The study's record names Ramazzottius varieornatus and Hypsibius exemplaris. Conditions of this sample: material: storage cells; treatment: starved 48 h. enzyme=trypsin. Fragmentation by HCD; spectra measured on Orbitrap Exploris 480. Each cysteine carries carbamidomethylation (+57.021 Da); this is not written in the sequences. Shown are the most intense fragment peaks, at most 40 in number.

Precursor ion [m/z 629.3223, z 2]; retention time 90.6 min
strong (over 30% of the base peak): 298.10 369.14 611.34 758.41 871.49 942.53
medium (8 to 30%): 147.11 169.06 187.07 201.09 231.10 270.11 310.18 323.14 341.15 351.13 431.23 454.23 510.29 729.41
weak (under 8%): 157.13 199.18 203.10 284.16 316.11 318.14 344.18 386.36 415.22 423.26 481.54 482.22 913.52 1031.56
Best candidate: EGEALFTSLYK
Estimated confidence: 99%
Modifications: none | Monoisotopic mass: 1256.6289 Da | Precursor error: +0.9 ppm | Intensity explained: 71% | Cleavages seen: 9 of 10 | Protein match: Vitellogenin-6 (BV898_04117, A0A1W0X3L9) | Precursor neutral mass: 1256.630 Da | Order not shown by the fragments: E1-G2
Fragment assignments: y(1)+ 147.11, y(2)+ 310.18, y(3)+ 423.26, y(4)+ 510.29, y(5)+ 611.34, y(6)+ 758.41, y(7)+ 871.49, y(8)+ 942.53, b(2)+ 187.07, b(3)+ 316.11, b(2)-H2O+ 169.06, b(3)-H2O+ 298.10, b(4)-H2O+ 369.14, b(5)-H2O+ 482.22, EA internal 201.09